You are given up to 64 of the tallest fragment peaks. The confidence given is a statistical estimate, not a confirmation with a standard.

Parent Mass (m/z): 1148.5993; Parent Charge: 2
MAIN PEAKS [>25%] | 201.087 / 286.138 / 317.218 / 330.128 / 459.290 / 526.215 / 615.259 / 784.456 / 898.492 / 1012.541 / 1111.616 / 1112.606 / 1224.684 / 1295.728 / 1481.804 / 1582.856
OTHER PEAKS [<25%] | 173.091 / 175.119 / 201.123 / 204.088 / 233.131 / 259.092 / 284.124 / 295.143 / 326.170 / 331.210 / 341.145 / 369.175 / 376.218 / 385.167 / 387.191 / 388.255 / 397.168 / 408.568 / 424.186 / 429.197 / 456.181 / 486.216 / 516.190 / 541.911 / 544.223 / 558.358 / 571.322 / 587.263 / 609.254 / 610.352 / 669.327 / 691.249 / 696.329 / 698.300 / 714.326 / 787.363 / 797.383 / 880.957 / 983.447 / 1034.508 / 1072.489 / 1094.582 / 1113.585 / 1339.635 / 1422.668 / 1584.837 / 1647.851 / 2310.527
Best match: AEEVDAVTWALVNNPEVAAGLK (99%)
PTMs: none
Monoisotopic mass: 2295.1747 Da
Matched intensity: 75%
Cleavages seen: 17 of 21
Source protein: Protein disulfide-isomerase (TRIADDRAFT_52862, B3RMN2)
Specificity: one end was not made by the enzyme
Annotated peaks:
a2: 173.091
b2: 201.087
int. VT: 201.123
int. EE: 259.092
int. VDA: 286.138
y3: 317.218
int. PEV: 326.170
b3: 330.128
int. NPE: 341.145
y4: 388.255
b4: 429.197
y5: 459.290
b5-H2O: 526.215
b5: 544.223
y6: 558.358
a6: 587.263
b6: 615.259
b7: 714.326
y8: 784.456
y9: 898.492
b9-H2O: 983.447
y10: 1012.541
b10: 1072.489
y11-NH3: 1094.582
y11: 1111.616
y12: 1224.684
y13: 1295.728
y14: 1481.804
y15: 1582.856

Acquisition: The sample was prepared from Trichoplax sp. H2. Sample conditions: material: whole animals. Cleaved with trypsin. Fragmentation was carried out by HCD, with Q Exactive as the instrument.